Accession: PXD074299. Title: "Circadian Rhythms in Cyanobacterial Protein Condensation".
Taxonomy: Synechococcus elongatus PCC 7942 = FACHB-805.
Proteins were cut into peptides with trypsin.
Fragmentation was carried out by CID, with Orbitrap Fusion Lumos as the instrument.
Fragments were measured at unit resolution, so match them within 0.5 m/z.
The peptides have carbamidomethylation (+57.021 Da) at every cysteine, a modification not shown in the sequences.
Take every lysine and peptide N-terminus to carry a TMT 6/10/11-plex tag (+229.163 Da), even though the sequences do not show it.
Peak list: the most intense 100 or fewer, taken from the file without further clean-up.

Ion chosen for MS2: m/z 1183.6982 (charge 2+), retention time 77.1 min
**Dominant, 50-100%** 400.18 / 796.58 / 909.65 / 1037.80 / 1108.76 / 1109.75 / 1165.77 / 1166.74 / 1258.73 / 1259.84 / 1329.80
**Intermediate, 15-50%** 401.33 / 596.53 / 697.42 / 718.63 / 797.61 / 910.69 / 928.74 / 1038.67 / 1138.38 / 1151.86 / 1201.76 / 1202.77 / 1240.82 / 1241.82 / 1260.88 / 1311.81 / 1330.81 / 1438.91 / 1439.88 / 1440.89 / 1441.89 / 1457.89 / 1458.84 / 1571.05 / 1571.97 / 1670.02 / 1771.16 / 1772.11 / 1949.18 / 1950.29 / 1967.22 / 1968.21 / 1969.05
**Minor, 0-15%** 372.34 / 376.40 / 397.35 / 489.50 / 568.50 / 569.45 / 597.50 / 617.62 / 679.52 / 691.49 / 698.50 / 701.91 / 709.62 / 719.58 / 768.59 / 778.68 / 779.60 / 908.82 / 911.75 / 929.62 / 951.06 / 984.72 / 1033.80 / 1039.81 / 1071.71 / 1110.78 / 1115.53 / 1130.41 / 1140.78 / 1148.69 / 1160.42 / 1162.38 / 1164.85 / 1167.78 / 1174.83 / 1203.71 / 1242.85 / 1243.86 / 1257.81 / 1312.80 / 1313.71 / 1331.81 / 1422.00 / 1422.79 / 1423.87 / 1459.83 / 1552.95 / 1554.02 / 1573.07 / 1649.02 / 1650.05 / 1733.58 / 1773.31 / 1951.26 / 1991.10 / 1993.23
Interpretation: AVPVTVIQAGP(ox)CPITQIK
Match confidence: 0.90
Chemical formula: C101[13C]8H186N24[15N]2O29S
Error: +0.4 ppm
Explained intensity: 78%
Bond coverage: 14 of 17
Source protein: Large ribosomal subunit protein uL3 (rplC, Q31L07)
Matched peaks:
a2	372.34
y1	376.40
b2	400.18
b2 isotope	401.33
y2	489.50
a4	568.50
b4	596.53
y3	617.62
b5-H2O	679.52
b5	697.42
b5 isotope	698.50
y4	718.63
y4 isotope	719.58
a6	768.59
b6-H2O	778.68
b6-H2O isotope	779.60
b6	796.58
b6 isotope	797.61
b7	909.65
b7 isotope	910.69
y6	928.74
y6 isotope	929.62
y17^2+	1033.80
b8	1037.80
b8 isotope	1038.67
y7-NH3	1071.71
b9	1108.76
b9 isotope	1109.75
b10-NH3	1148.69
b10	1165.77
b10 isotope	1166.74
prec-H2O^2+	1174.83
y8	1201.76
y8 isotope	1202.77
y9-H2O	1240.82
y9-H2O isotope	1241.82
y9	1258.73
y9 isotope	1259.84
y10-H2O	1311.81
y10	1329.80
y10 isotope	1330.81
b12	1438.91
y11-NH3	1440.89
y11-NH3 isotope	1441.89
y11	1457.89
y11 isotope	1458.84
y12-H2O	1552.95
y12-H2O isotope	1554.02
y12	1571.05
b14	1649.02
b14 isotope	1650.05
y13	1670.02
y14	1771.16
y14 isotope	1772.11
y16-H2O	1949.18
y16	1967.22
y16 isotope	1968.21
b17	1991.10